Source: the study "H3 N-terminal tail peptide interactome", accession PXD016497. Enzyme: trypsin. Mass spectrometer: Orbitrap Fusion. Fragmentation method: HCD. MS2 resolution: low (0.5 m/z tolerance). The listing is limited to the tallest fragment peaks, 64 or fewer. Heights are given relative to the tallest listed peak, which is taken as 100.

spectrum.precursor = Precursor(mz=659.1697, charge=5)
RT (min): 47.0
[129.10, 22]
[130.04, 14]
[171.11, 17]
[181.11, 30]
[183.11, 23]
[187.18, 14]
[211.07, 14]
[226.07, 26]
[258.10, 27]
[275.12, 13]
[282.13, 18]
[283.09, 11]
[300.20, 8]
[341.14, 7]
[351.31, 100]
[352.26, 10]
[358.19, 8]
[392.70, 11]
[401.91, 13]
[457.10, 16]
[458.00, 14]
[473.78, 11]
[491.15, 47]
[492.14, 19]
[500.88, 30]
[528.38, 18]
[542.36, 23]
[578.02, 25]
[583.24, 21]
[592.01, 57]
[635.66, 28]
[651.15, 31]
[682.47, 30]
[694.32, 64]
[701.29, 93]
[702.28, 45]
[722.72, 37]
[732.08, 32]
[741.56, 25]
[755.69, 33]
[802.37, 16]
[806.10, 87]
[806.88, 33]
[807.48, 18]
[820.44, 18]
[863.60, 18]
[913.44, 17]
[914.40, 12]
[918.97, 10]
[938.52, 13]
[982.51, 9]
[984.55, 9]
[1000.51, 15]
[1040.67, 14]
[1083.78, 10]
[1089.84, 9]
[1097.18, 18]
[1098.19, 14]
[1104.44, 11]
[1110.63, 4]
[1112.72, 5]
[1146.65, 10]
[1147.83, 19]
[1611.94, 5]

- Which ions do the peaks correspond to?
  351.31 → y_6++
701.29 → y_6+
806.10 → b_15++
694.32 → b_19+++
592.01 → b_11++
491.15 → y_4+
702.28 → y_6+ iso1
732.08 → b_20+++
651.15 → b_18+++
500.88 → y_9++
635.66 → b_12++
258.10 → y_2-NH3+
741.56 → b_14++
542.36 → b_10++
129.10 → y_1-H2O+
492.14 → y_4+ iso1
1097.18 → b_20++
171.11 → b_2+
802.37 → y_7+
1000.51 → y_9+
1040.67 → b_19++
401.91 → y_7++
275.12 → y_2+
473.78 → b_9++
918.97 → b_17++
1146.65 → b_21++
1083.78 → b_10+
982.51 → y_9-H2O+

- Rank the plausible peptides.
  IGPKKPLPDHVSIVEPKDEIVPTTPISEQK, 99%

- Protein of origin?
  Small ribosomal subunit protein uS3A (rps3-a, P02350), residues 198 to 227; it is shared, with other genes numbering 2.